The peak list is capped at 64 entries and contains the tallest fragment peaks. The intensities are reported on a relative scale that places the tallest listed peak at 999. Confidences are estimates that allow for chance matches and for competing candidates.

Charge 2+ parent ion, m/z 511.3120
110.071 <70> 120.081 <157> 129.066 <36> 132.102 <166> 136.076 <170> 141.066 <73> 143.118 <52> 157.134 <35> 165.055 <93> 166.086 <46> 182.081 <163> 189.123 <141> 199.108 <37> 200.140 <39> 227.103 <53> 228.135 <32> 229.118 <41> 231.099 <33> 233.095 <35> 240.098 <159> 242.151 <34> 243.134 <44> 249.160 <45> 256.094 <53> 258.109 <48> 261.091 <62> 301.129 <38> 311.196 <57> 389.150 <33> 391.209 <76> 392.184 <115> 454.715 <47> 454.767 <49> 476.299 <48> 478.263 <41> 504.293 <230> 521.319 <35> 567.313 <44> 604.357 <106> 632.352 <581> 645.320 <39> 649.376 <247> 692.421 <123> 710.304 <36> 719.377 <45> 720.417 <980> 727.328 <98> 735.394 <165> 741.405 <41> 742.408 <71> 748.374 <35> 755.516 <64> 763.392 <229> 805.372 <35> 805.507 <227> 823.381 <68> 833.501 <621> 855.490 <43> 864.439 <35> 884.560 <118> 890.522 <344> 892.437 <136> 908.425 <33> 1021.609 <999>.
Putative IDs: {"HERILAIGL": "99%"}
Modifications: none
Mass error: +1.4 ppm
Share of listed intensity explained: 45%
Backbone bonds with an ion: 6 of 8
Protein: Ras GTPase-activating-like protein IQGAP1 (IQGAP1, P46940)
Position in protein: 536-544
Species: Homo sapiens
Neutral mass: 1020.609 Da
Order not shown by the fragments: R3-L5
Fragment assignments:
- 110.071: immonium H
- 132.102: y1
- 189.123: y2
- 242.151: internal-AIG
- 632.352: b5-NH3
- 649.376: b5
- 692.421: a6
- 720.417: b6
- 755.516: y7
- 805.507: a7
- 833.501: b7
- 884.560: y8
- 890.522: b8

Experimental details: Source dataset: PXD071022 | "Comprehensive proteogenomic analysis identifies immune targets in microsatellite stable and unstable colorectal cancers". The sample was sourced from Homo sapiens. The sample: material: primary tumor tissue (large intestine); clinical group: colorectal adenocarcinoma; extract: HLA class I peptides (W6/32 immunoprecipitation). Prep note: protease digestion skipped. Which instrument? Orbitrap Ascend.